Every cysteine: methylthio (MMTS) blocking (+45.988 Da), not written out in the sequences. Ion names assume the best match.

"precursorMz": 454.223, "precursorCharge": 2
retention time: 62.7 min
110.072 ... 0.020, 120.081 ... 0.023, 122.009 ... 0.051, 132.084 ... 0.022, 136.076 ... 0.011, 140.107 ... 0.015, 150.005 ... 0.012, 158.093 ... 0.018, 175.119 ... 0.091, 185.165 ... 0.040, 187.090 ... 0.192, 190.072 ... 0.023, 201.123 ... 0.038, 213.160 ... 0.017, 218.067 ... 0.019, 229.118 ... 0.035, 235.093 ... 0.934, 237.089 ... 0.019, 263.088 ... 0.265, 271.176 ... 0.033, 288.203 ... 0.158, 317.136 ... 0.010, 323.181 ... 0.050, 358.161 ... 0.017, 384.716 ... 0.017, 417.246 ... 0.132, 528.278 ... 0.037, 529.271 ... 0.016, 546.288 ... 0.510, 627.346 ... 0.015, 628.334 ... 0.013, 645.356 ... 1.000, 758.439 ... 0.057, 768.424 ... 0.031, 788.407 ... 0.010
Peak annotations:
a1 122.009
y1-NH3 158.093
y1 175.119
int LV-CO 185.165
int VE-CO 201.123
int LV 213.160
int VE 229.118
a2 235.093
b2 263.088
y2-NH3 271.176
y2 288.203
y5²⁺ 323.181
int VEE 358.161
y3 417.246
y4-H2O 528.278
y4 546.288
y5-H2O 627.346
y5-NH3 628.334
y5 645.356
y6 758.439
Peptide: CLVEELR
Probability correct: 0.99
Modifications: only the fixed ones; Matched intensity: 89%; Bond coverage: 6 of 6

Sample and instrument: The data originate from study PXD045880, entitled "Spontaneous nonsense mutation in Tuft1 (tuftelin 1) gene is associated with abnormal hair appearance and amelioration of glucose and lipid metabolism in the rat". Sampled organism(s): Rattus norvegicus. Recorded for this sample: strain: BXH6 recombinant inbred; material: liver; genotype: Tuft1 nonsense mutant. Protease for the digest: trypsin. The peptide ions were fragmented by HCD; the mass spectrometer was Orbitrap Exploris 480.